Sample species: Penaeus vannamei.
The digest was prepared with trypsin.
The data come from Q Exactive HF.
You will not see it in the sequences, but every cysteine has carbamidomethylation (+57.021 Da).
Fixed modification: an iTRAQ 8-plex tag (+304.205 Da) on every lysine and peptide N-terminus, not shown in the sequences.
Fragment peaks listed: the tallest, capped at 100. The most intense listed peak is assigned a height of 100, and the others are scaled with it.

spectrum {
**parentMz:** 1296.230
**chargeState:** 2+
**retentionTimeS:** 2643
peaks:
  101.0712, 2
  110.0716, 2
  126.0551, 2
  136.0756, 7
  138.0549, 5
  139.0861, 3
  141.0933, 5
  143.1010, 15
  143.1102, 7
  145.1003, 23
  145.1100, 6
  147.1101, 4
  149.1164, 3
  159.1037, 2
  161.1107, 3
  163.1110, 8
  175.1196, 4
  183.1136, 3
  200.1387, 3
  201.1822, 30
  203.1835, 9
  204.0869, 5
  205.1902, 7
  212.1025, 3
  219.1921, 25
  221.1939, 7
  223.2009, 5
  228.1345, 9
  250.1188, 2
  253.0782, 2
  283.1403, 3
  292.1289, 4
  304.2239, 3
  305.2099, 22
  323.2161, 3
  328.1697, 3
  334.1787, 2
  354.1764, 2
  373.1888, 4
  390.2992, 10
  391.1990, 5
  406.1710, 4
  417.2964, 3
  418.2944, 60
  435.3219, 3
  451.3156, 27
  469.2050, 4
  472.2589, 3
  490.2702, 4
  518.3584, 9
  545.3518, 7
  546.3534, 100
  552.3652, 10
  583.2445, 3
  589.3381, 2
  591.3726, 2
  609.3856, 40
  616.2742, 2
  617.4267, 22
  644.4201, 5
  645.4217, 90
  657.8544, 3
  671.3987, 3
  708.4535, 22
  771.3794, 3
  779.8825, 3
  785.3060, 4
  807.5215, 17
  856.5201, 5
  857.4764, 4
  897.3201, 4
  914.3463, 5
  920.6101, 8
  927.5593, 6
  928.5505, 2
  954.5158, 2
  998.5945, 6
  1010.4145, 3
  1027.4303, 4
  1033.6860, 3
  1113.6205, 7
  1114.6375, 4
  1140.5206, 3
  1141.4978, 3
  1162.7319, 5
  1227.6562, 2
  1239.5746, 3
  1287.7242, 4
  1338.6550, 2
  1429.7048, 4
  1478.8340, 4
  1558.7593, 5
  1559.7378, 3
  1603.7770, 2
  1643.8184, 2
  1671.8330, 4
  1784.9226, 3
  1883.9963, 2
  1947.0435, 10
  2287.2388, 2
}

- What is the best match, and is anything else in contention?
  IQVPNAADNSDEIIVVGTK, probability 99%

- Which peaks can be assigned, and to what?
  101.0712 -> immonium Q | 200.1387 -> int(QV-CO) | 212.1025 -> int(PN) | 228.1345 -> int(QV) | 283.1403 -> int(PNA) | 305.2099 -> cleaved tag | 354.1764 -> int(PNAA) | 390.2992 -> a1 | 418.2944 -> b1 | 451.3156 -> y1 | 469.2050 -> int(PNAAD) | 518.3584 -> a2 | 546.3534 -> b2 | 552.3652 -> y2 | 583.2445 -> int(PNAADN) | 591.3726 -> y3-H2O | 609.3856 -> y3 | 617.4267 -> a3 | 645.4217 -> b3 | 708.4535 -> y4 | 807.5215 -> y5 | 856.5201 -> b5 | 920.6101 -> y6 | 927.5593 -> b6 | 998.5945 -> b7 | 1033.6860 -> y7 | 1113.6205 -> b8 | 1162.7319 -> y8 | 1227.6562 -> b9 | 1287.7242 -> p-NH3^2 | 1429.7048 -> b11 | 1478.8340 -> y11 | 1558.7593 -> b12 | 1671.8330 -> b13 | 1784.9226 -> b14 | 1883.9963 -> b15 | 1947.0435 -> y16

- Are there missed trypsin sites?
  None.

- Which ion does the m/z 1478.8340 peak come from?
  You are looking at y11 at m/z 1478.8340, which corresponds to the last 11 residues (NSDEIIVVGTK), charge 1+.

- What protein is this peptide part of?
  Vigilin (C7M84_016642, A0A3R7PAP7), residues 195 to 213; it is shared, with other genes numbering 1.

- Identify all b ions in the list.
  b1, b2, b3, b5, b6, b7, b8, b9, b11, b12, b13, b14 and b15.